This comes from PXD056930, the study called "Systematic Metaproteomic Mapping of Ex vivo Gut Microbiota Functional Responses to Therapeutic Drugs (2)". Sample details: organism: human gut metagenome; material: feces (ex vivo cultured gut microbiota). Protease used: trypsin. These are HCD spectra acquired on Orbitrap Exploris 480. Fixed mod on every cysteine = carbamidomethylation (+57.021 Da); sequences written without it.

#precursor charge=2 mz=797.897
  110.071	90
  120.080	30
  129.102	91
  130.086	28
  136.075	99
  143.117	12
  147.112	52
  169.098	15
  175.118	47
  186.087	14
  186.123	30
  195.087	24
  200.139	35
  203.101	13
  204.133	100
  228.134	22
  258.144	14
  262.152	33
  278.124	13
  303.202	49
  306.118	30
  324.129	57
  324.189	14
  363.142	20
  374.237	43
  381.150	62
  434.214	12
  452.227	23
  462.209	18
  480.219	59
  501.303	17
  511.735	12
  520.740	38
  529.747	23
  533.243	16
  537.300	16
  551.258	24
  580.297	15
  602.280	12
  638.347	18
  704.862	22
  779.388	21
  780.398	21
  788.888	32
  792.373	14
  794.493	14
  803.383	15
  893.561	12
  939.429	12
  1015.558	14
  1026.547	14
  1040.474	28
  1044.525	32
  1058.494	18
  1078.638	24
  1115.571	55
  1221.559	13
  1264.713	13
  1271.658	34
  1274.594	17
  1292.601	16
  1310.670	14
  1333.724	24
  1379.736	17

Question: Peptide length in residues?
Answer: 16 residues in total.

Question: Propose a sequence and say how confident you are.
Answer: EGHGVAGTTFTYAVGK - 0.99

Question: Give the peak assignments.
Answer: y1 (147.112) | y2 (204.133) | y3 (303.202) | y4 (374.237) | y5 (537.300) | y6 (638.347) | y10 (1044.525) | y11 (1115.571) | y13 (1271.658) | y14++ (704.862) | b3 (324.129) | b4 (381.150) | b5 (480.219) | b6 (551.258) | b11 (1058.494) | b11++ (529.747) | b12 (1221.559) | b13 (1292.601) | y1-H2O (129.102) | y1-NH3 (130.086) | y2-H2O (186.123) | b3-H2O (306.118) | b4-H2O (363.142) | b5-H2O (462.209) | b6-H2O (533.243) | b10-H2O (939.429) | b11-H2O (1040.474) | b11-H2O++ (520.740) | b12-H2O++ (602.280) | a5 (452.227) | prec-H2O++ (788.888) | internal GH (195.087) | internal TT (203.101) | internal GVA (228.134) | Imm-H (110.071) | Imm-F (120.080) | Imm-Y (136.075)

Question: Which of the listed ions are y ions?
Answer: y1, y2, y3, y4, y5, y6, y10, y11, y13 and y14.

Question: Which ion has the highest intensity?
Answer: m/z 204.133 is y2: the last 2 residues (GK), charge 1+.

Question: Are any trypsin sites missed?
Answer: There are none.

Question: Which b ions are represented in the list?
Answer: b3, b4, b5, b6, b11, b12 and b13.